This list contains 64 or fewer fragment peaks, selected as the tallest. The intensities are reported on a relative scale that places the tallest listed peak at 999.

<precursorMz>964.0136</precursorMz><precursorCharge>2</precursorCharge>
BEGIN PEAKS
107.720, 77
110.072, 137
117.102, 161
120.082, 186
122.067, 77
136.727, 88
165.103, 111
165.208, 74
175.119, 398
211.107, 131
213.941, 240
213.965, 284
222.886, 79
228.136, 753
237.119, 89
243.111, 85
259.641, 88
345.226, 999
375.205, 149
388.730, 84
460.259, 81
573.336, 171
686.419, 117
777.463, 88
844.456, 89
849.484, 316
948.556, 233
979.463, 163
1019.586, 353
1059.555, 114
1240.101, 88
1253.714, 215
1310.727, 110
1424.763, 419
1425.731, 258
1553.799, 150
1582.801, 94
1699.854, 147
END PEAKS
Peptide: VQFQGGGPHAVYLLDGLR
Chance of being right: 0.99
Other candidates: n/a
Calculated mass: 1926.0112 Da
Error: +0.8 ppm
Bonds covered: 13 of 17
Protein: Diacylglycerol acyltransferase/mycolyltransferase Ag85C (fbpC, P9WQN9)
Position in protein: 70-87
Residues the ladder does not order: V1-Q2, P8-H9, G16-L17
Marked peaks: imm. H 110.072 | imm. F 120.082 | y1 175.119 | b2-NH3 211.107 | b2 228.136 | internal-QGG 243.111 | y3 345.226 | b3 375.205 | y4 460.259 | y5 573.336 | y6 686.419 | y7 849.484 | y8 948.556 | b10 979.463 | y9 1019.586 | y11 1253.714 | y12 1310.727 | y14 1424.763 | b15 1582.801

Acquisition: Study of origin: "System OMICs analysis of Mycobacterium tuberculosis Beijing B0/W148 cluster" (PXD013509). Sampled organism(s): Mycobacterium tuberculosis. Recorded for this sample: material: cells; medium: Middlebrook 7H9 with OADC; extract: whole-cell lysate, in-gel trypsin digest. Protein cleavage by trypsin. The data come from Q Exactive.